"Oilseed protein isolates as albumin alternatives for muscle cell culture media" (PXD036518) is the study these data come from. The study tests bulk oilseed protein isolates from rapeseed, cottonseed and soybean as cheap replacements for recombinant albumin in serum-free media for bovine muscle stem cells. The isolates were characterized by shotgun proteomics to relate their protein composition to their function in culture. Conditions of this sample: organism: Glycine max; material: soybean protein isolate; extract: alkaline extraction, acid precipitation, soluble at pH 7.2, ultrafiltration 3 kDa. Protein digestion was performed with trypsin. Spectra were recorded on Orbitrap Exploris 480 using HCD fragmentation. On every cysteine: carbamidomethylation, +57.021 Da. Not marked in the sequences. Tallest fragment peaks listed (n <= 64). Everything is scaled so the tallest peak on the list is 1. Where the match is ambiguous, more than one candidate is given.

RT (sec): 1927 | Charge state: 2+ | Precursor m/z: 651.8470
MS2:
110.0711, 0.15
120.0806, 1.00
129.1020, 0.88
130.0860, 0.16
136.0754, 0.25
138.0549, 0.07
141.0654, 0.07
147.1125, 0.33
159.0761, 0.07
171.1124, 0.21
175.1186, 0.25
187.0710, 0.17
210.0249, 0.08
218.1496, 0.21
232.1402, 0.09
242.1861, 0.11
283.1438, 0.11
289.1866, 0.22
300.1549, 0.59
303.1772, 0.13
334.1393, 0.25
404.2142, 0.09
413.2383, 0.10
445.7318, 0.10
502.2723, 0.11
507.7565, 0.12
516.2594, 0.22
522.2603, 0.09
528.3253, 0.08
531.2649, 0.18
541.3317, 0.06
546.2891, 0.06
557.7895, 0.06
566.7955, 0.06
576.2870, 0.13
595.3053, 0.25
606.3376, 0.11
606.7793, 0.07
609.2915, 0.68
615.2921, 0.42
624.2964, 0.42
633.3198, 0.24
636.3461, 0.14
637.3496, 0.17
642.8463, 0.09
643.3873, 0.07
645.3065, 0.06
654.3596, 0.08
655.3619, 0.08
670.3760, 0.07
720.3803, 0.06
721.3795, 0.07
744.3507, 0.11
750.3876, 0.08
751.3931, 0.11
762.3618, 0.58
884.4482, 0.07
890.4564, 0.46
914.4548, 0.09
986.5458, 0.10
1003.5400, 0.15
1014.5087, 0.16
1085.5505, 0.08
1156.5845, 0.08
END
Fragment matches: {"147.1125": "y1 +K", "218.1496": "y2 +A", "289.1866": "y3 +A", "404.2142": "y4 +D", "546.2891": "y6 +AA", "633.3198": "y7 +S", "762.3618": "y8 +E", "890.4564": "y9 +K", "445.7318": "y9 2+", "1003.5400": "y10 +L", "502.2723": "y10 2+", "566.7955": "y11 2+ +E", "595.3053": "y12 2+ +G", "171.1124": "b2 +LG", "300.1549": "b3 +E", "413.2383": "b4 +L", "541.3317": "b5 +K", "670.3760": "b6 +E", "1014.5087": "b10", "507.7565": "b10 2+", "1085.5505": "b11 +A", "1156.5845": "b12 +A", "129.1020": "y1-H2O", "130.0860": "y1-NH3", "744.3507": "y8-H2O", "557.7895": "y11-H2O 2+", "642.8463": "p-H2O 2+"}
Peptide: LGELKESAADAAK
Estimated confidence: 0.99
Formula: C55H95N15O21
Mass error: -2.5 ppm
Share of listed intensity explained: 47%
Backbone bonds with an ion: 11 of 12
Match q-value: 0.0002
Residues the ladder does not order: none